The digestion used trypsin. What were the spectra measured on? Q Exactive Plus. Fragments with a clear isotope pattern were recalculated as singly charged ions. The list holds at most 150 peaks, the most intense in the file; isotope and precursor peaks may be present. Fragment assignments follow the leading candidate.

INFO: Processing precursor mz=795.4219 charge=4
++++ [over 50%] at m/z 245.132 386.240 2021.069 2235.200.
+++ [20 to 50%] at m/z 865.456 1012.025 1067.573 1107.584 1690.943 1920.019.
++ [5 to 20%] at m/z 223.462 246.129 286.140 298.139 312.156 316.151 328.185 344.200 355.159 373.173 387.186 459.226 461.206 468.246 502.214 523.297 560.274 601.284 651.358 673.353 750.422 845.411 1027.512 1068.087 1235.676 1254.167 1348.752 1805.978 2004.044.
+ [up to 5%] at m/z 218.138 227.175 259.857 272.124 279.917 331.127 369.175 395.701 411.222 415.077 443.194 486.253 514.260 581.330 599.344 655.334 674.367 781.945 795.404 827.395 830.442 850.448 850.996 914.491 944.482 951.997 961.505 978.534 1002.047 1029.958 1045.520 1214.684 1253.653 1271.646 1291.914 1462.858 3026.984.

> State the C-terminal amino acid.
It is lysine (K).

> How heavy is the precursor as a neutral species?
The expression (m/z − 1.00728) × 4 evaluates to 3177.658 Da.

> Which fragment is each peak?
227.175 int. IL | 245.132 b2 | 272.124 int. GDV | 286.140 int. LGD | 298.139 int. VDT-18 | 316.151 int. VDT | 328.185 int. LVD | 331.127 int. TND | 344.200 b3 | 373.173 int. GDVT | 386.240 y4 | 387.186 int. DTLG | 459.226 b4 | 486.253 int. KEID | 523.297 y5 | 560.274 b5 | 651.358 y6 | 673.353 b6 | 674.367 y19^3+ | 750.422 y7 | 781.945 y14^2+ | 827.395 b8-18 | 845.411 b8 | 865.456 y8 | 944.482 b9 | 951.997 y18-17^2+ | 961.505 y9-17 | 978.534 y9 | 1002.047 y19-18^2+ | 1027.512 b10-18 | 1045.520 b10 | 1067.573 y20^2+ | 1107.584 y10 | 1235.676 y11 | 1253.653 y24^2+ | 1348.752 y12 | 1690.943 y16 | 1805.978 y17 | 1920.019 y18 | 2004.044 y19-17 | 2021.069 y19 | 2235.200 y21

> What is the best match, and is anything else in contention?
MLVDTLGDVTITNDGATILKEIDVQHPAAK
How sure: 99%

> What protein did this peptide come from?
Archaeal thermosome subunit (ths2, A0A060HGQ0), residues 52 to 81.